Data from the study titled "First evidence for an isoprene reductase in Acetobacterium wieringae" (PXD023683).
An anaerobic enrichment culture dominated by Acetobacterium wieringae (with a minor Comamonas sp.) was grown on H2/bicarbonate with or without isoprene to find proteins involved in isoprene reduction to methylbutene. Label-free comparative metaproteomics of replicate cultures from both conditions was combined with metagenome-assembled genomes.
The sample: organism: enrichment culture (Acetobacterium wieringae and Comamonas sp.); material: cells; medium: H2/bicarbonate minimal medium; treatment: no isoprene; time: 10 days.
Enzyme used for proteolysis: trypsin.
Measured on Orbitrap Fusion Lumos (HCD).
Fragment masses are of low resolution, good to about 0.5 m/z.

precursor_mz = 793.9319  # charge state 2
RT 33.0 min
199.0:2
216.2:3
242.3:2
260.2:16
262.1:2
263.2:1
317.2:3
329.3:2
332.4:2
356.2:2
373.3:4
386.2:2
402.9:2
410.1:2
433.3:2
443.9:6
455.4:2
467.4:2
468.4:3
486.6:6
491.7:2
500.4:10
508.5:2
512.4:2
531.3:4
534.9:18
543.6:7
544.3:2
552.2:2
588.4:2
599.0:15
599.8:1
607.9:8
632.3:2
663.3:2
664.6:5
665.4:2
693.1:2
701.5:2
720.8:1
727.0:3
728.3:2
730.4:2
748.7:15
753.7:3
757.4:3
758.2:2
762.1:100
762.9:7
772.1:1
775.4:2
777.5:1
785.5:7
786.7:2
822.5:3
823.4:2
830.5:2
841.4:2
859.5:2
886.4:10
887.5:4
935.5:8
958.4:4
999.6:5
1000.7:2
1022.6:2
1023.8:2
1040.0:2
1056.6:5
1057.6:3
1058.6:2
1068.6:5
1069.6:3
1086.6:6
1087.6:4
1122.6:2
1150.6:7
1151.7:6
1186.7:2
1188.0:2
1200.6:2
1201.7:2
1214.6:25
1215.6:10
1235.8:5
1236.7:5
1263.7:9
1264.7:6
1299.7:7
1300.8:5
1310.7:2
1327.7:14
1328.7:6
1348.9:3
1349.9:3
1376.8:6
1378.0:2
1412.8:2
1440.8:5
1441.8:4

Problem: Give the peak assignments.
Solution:
y2 +IK	260.2
y3 +I	373.3
y5 +SQ	588.4
y9	1056.6
b4	531.3
b6 +PE	757.4
b7 +E	886.4
b8 +I	999.6
b8 2+	500.4
b9 +S	1086.6
b10 +Q	1214.6
b10 2+	607.9
b11 +I	1327.7
b12 +I	1440.8
b9-H2O	1068.6
b9-H2O 2+	534.9
b10-H2O 2+	599.0
b11-NH3	1310.7
a11	1299.7
b6 isotope	758.2
b7 isotope	887.5
b8 isotope	1000.7
y9 isotope	1057.6
b9 isotope	1087.6
b10 isotope	1215.6
b11 isotope	1328.7
b12 isotope	1441.8

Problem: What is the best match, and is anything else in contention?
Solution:
* M[Oxidation]NLRPEEISQIIK, 0.99

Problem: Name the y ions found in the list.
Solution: y2, y3, y5 and y9.

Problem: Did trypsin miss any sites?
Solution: It has none.

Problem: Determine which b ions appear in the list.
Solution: b4, b6, b7, b8, b9, b10, b11 and b12.

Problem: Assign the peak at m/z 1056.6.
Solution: The peak at m/z 1056.6 is the ion y9, which here means the last 9 residues (PEEISQIIK), charge 1+.